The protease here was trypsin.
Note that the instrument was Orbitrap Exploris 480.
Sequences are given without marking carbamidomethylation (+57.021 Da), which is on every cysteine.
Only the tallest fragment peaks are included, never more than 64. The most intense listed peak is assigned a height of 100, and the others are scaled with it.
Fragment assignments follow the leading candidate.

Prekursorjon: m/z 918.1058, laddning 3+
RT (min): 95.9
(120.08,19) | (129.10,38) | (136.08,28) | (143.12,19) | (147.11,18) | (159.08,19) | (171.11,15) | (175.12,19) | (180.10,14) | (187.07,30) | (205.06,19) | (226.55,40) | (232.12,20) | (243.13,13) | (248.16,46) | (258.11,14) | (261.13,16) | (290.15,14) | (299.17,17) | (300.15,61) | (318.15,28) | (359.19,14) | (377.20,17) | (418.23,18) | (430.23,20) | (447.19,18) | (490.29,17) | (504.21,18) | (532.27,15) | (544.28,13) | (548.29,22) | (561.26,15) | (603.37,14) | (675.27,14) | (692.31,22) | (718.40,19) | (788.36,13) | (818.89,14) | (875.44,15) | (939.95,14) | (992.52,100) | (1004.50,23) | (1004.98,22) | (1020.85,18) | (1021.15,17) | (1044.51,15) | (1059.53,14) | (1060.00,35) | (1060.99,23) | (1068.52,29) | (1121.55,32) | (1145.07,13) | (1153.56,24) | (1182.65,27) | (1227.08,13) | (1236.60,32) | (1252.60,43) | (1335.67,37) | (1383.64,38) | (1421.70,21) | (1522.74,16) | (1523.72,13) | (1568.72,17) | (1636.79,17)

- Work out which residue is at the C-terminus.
  It is lysine (K).

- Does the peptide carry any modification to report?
  Yes (oxidation on M4).

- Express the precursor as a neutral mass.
  With 1.00728 as the proton mass, (m/z − 1.00728) × 3 = 2751.296 Da.

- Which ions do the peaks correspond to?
  y1 +K (147.11) | y2 +T (248.16) | y3 +E (377.20) | y4 +L (490.29) | y5 +L (603.37) | y6 +D (718.40) | y12 (1421.70) | y13 +T (1522.74) | y14 +N (1636.79) | y14^2+ (818.89) | y15^2+ +L (875.44) | y16^2+ +E (939.95) | y18^2+ +QE (1068.52) | y20^2+ +GI (1153.56) | y21^2+ +M(ox) (1227.08) | b2 +DA (187.07) | b3 +I (300.15) | b4 +M(ox) (447.19) | b5 +G (504.21) | y1-H2O (129.10) | y3-H2O (359.19) | y3-H2O^2+ (180.10) | y18-NH3^2+ (1060.00) | a2 (159.08) | int GIQ (299.17) | int IM(ox)G (318.15)

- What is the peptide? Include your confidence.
  - DAIM(ox)GIQEELNTSNNEMKDLLETK (prob. 99%)

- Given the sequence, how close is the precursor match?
  By calculation the m/z is 918.1054, which means an error of +0.5 ppm.